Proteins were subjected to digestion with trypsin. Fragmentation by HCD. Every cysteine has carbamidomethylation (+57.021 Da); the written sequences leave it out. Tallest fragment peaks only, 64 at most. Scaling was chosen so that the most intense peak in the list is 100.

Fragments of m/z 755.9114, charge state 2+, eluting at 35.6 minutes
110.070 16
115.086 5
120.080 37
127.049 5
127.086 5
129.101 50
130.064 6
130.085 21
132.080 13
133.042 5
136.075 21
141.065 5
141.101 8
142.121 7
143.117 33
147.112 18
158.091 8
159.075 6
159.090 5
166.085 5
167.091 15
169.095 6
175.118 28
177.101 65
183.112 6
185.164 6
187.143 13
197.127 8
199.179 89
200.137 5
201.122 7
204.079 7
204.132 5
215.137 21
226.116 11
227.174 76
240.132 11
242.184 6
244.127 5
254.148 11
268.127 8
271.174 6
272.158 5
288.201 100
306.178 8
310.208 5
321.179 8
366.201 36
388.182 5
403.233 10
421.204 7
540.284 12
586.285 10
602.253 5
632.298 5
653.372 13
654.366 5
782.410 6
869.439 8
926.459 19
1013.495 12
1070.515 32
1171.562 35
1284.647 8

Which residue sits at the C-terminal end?
Arginine, written R.

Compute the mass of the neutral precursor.
With 1.00728 as the proton mass, (m/z − 1.00728) × 2 = 1509.808 Da.

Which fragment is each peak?
mz,ion
175.118,y1 +R
288.201,y2 +L
540.284,y4 +HD
653.372,y5 +L
782.410,y6 +E
869.439,y7 +S
926.459,y8 +G
1013.495,y9 +S
1070.515,y10 +G
1171.562,y11 +T
586.285,y11++
1284.647,y12 +I
227.174,b2 +LL
158.091,y1-NH3
271.174,y2-NH3
199.179,a2
141.065,internal TG-H2O
159.075,internal TG
187.143,internal IT-CO
197.127,internal IT-H2O
215.137,internal IT
254.148,internal ITG-H2O
272.158,internal ITG
110.070,imm. H

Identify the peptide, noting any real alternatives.
LLITGSGSELHDLR
Confidence: 99%

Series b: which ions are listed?
b2.